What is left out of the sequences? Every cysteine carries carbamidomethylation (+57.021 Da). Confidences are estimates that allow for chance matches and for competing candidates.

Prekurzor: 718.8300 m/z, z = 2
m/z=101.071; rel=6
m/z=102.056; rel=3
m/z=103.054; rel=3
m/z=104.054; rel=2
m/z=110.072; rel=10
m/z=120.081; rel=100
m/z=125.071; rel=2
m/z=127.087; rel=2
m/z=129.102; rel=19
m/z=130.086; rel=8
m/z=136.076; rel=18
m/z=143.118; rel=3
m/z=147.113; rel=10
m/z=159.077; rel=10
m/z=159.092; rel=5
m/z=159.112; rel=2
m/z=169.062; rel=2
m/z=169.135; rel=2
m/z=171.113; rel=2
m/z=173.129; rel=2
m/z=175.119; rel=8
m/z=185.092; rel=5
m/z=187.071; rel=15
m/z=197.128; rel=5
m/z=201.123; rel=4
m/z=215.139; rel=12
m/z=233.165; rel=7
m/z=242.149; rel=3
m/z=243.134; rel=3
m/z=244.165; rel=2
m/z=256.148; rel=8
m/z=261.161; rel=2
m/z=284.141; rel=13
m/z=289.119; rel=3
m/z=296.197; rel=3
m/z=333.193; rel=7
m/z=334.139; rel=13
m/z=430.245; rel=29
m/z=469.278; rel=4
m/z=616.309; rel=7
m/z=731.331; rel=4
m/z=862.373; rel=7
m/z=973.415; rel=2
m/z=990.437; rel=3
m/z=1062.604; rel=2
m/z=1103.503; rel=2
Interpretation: DAFLQMDGEPWK
Chance of being right: 99%
Modifications: none; Precursor error: +0.9 ppm; Cleavages seen: 9 of 11
Marked peaks:
Q immonium	101.07
E immonium	102.06
M immonium	104.05
F immonium	120.08
y1-H2O	129.10
y1-NH3	130.09
y1	147.11
a2	159.08
W immonium	159.09
b2-H2O	169.06
b2	187.07
internal-FL-CO	233.17
internal-LQ	242.15
internal-FL	261.16
internal-PW	284.14
y2	333.19
b3	334.14
y3	430.25
y5	616.31
y6	731.33
y7	862.37
y8-NH3	973.42
y8	990.44

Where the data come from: The biological material was derived from Arabidopsis thaliana. Protease used: trypsin. MS/MS acquired on Q Exactive.